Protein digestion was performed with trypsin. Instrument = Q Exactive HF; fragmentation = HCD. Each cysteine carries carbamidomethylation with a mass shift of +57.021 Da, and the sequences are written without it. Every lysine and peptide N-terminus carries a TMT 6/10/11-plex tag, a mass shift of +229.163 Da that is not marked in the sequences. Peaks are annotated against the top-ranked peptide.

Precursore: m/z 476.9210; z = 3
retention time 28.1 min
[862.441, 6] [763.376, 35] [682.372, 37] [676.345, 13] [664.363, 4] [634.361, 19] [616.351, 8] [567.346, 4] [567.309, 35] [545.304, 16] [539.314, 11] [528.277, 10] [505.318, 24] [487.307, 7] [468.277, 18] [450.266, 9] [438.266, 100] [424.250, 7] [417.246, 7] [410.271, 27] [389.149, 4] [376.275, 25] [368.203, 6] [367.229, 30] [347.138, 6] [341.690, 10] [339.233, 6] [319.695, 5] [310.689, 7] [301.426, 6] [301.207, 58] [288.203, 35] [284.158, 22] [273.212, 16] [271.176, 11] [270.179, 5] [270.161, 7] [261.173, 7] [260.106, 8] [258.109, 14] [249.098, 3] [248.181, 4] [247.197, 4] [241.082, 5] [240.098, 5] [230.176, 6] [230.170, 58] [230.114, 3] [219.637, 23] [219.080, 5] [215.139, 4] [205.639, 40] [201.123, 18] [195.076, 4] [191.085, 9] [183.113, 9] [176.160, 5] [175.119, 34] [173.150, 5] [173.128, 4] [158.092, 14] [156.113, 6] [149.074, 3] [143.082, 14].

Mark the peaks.
mz,ion
438.266,b2
301.207,b1
230.170,tag ion
288.203,y2
763.376,y6
567.309,b3
175.119,y1
410.271,a2
219.637,b2^2
284.158,b3^2
545.304,y4
273.212,a1
158.092,y1-NH3
258.109,int. QE
676.345,y5
271.176,y2-NH3
539.314,a3
528.277,y4-NH3
191.085,int. SM-CO
260.106,int. MQ
417.246,y3
368.203,b5-H2O^2
862.441,y7
347.138,int. SMQ
240.098,int. QE-H2O
219.080,int. SM
389.149,int. MQE
230.114,int. QE-CO

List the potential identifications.
AHEVSMQELR [0.99]

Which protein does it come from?
Myosin-14 (Myh14, Q6URW6), residues 1210 to 1219.